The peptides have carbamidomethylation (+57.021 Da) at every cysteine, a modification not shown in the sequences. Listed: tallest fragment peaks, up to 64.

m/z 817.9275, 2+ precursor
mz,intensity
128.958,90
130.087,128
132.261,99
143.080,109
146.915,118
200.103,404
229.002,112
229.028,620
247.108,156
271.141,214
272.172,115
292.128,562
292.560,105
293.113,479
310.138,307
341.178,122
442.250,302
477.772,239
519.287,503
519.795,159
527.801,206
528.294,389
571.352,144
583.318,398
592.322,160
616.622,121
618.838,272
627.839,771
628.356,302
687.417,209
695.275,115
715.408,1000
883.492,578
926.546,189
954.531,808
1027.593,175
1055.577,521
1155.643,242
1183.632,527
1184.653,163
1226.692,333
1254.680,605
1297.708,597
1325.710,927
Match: RVTITGSPAATQAAQY
Assignment confidence: 99%
Elemental formula: C70H115N21O24
Precursor error: -1.2 ppm
Intensity explained: 75%
Bonds covered: 8 of 15
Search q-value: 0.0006
Taxon: Homo sapiens
Measured neutral mass: 1633.840 Da
Termini: one end was not made by the enzyme
Explained peaks: 310.138 (y2); 571.352 (b5); 715.408 (b7); 883.492 (b9); 442.250 (b9++); 954.531 (b10); 477.772 (b10++); 1055.577 (b11); 528.294 (b11++); 1183.632 (b12); 592.322 (b12++); 1254.680 (b13); 627.839 (b13++); 1325.710 (b14); 292.128 (y2-H2O); 293.113 (y2-NH3); 519.287 (b11-H2O++); 583.318 (b12-H2O++); 618.838 (b13-H2O++); 1155.643 (a12); 1297.708 (a14); 143.080 (int. AA); 200.103 (int. QA); 341.178 (int. PAAT)

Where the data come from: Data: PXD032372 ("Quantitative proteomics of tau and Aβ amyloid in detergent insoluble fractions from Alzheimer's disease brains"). Sampled organism(s): Homo sapiens. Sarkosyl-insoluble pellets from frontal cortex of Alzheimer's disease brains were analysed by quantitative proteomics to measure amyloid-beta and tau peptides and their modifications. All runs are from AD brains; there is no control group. Sample details: material: frontal cortex; clinical group: Alzheimer's disease. Proteins were digested with trypsin. The instrument was Orbitrap Eclipse, and the fragmentation method was HCD.